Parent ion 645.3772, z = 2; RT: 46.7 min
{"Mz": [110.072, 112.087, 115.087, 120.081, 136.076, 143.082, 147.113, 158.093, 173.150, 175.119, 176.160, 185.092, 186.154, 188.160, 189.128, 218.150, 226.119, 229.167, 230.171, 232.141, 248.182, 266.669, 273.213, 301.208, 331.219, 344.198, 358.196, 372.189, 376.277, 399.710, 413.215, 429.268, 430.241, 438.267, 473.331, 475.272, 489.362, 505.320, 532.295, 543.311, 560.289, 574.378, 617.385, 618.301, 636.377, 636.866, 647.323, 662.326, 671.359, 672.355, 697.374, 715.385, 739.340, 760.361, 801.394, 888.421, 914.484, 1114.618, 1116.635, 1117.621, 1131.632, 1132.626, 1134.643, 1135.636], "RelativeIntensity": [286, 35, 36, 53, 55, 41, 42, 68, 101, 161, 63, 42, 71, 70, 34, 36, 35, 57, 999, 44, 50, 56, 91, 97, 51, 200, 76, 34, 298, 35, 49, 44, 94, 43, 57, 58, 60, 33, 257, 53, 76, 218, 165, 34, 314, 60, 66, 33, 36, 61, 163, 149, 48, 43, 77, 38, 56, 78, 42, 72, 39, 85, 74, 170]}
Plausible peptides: {"[+229.1629]-AQNEELK[+229.1629]": "98%"}
Modifications: a TMT 6/10/11-plex tag on the N-terminus and a TMT 6/10/11-plex tag on K7; Elemental formula: C50[13C]8H98N12[15N]2O18; Calculated mass: 1288.7393 Da; Error: +0.5 ppm; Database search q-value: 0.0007; Measured neutral mass: 1288.740 Da; Residues the ladder does not order: none
Explained peaks: 230.171 -> intact tag, 273.213 -> a1, 301.208 -> b1, 376.277 -> y1, 429.268 -> b2, 489.362 -> y2, 543.311 -> b3, 636.377 -> prec-H2O++, 636.866 -> prec-NH3++, 672.355 -> b4, 801.394 -> b5, 914.484 -> b6

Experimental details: Sample species: Drosophila melanogaster. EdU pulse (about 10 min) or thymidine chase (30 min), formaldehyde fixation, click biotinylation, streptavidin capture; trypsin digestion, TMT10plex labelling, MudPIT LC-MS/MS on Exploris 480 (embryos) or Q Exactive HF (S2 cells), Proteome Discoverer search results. Experimental condition: extract: iPOND streptavidin pull-down of EdU-labelled nascent chromatin; multiplexed conditions: EdU pulse and thymidine chase replicates. Protease for the digest: trypsin. Note that fragmentation was by HCD.